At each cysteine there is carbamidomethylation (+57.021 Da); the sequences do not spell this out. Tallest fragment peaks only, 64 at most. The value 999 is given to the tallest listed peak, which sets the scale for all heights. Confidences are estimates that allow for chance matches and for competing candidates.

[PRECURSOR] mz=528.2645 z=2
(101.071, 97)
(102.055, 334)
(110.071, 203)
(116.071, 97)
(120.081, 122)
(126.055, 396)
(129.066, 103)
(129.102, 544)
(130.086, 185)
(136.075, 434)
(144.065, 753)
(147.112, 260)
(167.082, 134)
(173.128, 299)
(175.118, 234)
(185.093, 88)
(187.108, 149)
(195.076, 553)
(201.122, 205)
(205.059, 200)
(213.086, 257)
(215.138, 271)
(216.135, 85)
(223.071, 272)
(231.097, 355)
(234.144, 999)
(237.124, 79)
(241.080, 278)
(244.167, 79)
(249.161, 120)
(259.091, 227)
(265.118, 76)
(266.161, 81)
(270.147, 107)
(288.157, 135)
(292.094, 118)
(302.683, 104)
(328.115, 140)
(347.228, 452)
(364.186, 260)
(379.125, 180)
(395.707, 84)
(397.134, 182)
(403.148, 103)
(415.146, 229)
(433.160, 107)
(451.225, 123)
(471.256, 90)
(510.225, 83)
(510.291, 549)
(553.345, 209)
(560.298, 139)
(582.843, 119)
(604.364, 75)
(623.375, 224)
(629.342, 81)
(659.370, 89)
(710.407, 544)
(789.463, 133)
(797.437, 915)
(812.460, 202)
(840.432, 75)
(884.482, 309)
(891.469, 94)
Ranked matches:
1. [Acetyl]-ESSSIYISK: confident
Modified residues: acetylation on the N-terminus
Monoisotopic mass: 1054.5183 Da
Precursor error: -3.6 ppm
Species: Homo sapiens
Precursor neutral mass: 1054.514 Da
Residues whose order the peaks leave open: E1-S2
Explained peaks: Imm-E = 102.055; y1-H2O = 129.102; y1-NH3 = 130.086; Imm-Y = 136.075; a1 = 144.065; y1 = 147.112; internal SI-CO = 173.128; internal SI = 201.122; y2-H2O = 216.135; a2 = 231.097; y2 = 234.144; b2-H2O = 241.080; b2 = 259.091; internal SSI-H2O = 270.147; internal SSI = 288.157; b3-H2O = 328.115; y3 = 347.228; internal SIY = 364.186; b4-H2O = 415.146; b4 = 433.160; y4 = 510.291; y5 = 623.375; y6 = 710.407; y7 = 797.437

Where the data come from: Sample organism: Homo sapiens. The digestion used trypsin. Fragmentation used: HCD.